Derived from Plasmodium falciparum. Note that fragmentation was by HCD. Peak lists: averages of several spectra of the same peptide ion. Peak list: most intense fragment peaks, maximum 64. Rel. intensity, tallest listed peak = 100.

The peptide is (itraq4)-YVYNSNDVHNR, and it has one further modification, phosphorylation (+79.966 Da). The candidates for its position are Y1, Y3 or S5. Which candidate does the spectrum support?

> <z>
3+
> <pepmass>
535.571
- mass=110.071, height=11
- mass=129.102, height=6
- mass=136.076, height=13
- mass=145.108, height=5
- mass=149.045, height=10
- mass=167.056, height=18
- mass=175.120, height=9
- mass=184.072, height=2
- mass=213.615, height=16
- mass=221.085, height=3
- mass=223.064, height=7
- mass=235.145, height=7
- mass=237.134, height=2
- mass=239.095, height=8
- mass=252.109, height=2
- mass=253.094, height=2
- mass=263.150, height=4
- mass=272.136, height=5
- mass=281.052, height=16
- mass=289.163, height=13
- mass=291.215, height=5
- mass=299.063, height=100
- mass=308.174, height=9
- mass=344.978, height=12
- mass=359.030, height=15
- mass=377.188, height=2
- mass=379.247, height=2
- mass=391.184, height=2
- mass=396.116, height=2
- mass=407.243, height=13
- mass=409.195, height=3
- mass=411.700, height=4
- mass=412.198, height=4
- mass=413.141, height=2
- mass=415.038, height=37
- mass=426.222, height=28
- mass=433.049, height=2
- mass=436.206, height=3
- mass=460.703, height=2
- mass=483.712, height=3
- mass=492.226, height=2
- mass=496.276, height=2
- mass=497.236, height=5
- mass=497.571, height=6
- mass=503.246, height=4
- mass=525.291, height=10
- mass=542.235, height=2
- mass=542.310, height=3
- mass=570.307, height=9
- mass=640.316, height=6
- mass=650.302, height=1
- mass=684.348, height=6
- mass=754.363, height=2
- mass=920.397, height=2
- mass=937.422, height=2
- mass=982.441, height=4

Ion evidence (b3 at 570.307 and b4 at 684.348) fits S5, not Y3. S5 fits b1 at 308.174, b2 at 407.243 and b3 at 570.307; the alternative, Y1, fails to. The site of modification is S5; the peptide is (itraq4)-YVYNS(ph)NDVHNR.

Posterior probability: 99%
Fragment annotation: 110.071: H immonium, 136.076: Y immonium, 145.108: tag ion, 175.120: y1, 213.615: y3^2+, 263.150: y4^2+, 272.136: y2-17, 289.163: y2, 308.174: b1, 377.188: VYN internal, 379.247: a2, 407.243: b2, 409.195: y3-17, 412.198: y7-98^2+, 426.222: y3, 525.291: y4, 542.310: a3, 570.307: b3, 640.316: y5, 684.348: b4, 754.363: y6, 937.422: y8-98, 982.441: b7-98